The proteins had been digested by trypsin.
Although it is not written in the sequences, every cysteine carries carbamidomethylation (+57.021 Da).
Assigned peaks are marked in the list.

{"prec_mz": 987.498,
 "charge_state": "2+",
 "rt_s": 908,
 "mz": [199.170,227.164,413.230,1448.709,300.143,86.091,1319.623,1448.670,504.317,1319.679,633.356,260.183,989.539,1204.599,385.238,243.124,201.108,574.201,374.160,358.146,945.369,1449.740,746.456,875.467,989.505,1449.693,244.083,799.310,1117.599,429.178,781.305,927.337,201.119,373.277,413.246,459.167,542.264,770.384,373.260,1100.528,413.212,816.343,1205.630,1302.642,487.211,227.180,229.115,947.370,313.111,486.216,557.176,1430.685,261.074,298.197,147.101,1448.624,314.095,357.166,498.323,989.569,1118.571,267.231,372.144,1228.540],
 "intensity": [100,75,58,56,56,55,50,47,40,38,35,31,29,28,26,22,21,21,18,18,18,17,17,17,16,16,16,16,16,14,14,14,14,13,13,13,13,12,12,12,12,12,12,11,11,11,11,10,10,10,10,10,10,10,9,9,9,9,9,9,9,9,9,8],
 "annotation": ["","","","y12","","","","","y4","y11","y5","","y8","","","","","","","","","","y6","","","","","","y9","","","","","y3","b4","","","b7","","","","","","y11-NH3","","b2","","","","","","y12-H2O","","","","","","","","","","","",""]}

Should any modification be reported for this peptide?
No, none to report.

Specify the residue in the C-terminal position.
Lysine, K.

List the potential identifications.
ILADIEDSQNEIEMLLK
ID confidence: very high

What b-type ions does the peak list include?
b2, b4 and b7.

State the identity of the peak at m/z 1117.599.
For m/z 1117.599, the assignment is y9: the last 9 residues (QNEIEMLLK), charge 1+.

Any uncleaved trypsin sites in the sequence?
None were missed.